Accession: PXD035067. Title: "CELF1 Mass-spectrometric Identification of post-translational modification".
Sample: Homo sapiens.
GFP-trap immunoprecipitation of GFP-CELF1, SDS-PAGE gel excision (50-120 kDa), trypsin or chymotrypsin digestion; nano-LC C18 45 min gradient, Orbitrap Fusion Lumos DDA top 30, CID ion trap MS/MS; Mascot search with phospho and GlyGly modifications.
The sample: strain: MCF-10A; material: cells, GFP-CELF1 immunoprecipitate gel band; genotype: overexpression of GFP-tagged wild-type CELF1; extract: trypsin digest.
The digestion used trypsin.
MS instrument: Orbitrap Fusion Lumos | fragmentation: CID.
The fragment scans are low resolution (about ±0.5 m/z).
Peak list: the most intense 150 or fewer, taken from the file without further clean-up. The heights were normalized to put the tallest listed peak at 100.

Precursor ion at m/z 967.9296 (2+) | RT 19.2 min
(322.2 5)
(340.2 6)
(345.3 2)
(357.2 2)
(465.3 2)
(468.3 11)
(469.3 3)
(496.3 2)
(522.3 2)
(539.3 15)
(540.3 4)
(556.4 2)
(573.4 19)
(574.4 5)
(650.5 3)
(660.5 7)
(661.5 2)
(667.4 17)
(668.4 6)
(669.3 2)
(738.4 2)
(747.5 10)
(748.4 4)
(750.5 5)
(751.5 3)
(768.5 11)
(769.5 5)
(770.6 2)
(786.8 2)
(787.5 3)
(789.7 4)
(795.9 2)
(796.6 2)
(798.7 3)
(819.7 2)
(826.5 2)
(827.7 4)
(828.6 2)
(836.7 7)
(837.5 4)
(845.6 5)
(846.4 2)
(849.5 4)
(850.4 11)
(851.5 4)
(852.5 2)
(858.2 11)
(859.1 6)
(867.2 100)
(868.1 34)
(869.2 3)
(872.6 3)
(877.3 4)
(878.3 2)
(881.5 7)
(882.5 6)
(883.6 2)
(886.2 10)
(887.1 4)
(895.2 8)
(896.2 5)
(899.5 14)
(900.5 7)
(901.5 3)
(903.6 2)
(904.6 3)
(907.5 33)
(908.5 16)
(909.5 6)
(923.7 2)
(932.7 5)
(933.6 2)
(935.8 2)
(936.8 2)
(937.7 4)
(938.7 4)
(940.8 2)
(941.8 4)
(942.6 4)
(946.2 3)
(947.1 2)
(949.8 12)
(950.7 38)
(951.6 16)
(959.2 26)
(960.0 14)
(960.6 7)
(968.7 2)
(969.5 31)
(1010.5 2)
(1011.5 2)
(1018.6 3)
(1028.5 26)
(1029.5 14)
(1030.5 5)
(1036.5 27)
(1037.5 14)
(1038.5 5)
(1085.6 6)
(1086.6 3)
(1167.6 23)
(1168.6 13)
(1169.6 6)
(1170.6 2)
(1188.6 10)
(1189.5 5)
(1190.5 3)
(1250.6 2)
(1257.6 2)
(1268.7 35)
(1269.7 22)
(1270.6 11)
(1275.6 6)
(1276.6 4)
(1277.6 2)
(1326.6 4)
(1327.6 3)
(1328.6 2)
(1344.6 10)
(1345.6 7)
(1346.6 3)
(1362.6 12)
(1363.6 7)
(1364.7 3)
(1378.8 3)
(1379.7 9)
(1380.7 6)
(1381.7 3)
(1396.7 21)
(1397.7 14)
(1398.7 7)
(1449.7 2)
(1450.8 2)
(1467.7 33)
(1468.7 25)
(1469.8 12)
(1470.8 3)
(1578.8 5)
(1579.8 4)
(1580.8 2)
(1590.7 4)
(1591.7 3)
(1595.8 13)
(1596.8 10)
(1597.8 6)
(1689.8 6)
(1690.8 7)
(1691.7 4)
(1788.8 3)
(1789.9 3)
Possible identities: {"AMHQAQTMEGCSSPMVVK": "confident, 99%"}
Precursor mass error: -3.7 ppm | Matched intensity: 65% | Cleavages seen: 15 of 17 | Protein: CUGBP Elav-like family member 1 (CELF1, Q92879) | Precursor neutral mass: 1933.845 Da | Stretches of unproven order: A1-M2, P14-M15
Fragment annotation:
322.2,b3-18
340.2,b3
345.3,y3
468.3,b4
469.3,b4 M+1
522.3,b5-17
539.3,b5
540.3,b5 M+1
556.4,y5-17
573.4,y5
574.4,y5 M+1
660.5,y6
661.5,y6 M+1
667.4,b6
668.4,b6 M+1
747.5,y7
748.4,y7 M+1
750.5,b7-18
768.5,b7
769.5,b7 M+1
850.4,y8
851.5,y8 M+1
867.2,y16^2
881.5,b8-18
899.5,b8
900.5,b8 M+1
907.5,y9
908.5,y9 M+1
959.2,p-18^2
1010.5,b9-18
1011.5,b9-17
1018.6,y10-18
1028.5,b9
1029.5,b9 M+1
1036.5,y10
1037.5,y10 M+1
1085.6,b10
1086.6,b10 M+1
1167.6,y11
1168.6,y11 M+1
1188.6,b11
1189.5,b11 M+1
1250.6,y12-18
1257.6,b12-18
1268.7,y12
1269.7,y12 M+1
1275.6,b12
1276.6,b12 M+1
1344.6,b13-18
1362.6,b13
1363.6,b13 M+1
1378.8,y13-18
1379.7,y13-17
1380.7,y13-17 M+1
1396.7,y13
1397.7,y13 M+1
1449.7,y14-18
1467.7,y14
1468.7,y14 M+1
1578.8,y15-17
1579.8,y15-17 M+1
1590.7,b15
1591.7,b15 M+1
1595.8,y15
1596.8,y15 M+1
1689.8,b16
1690.8,b16 M+1
1788.8,b17
1789.9,b17 M+1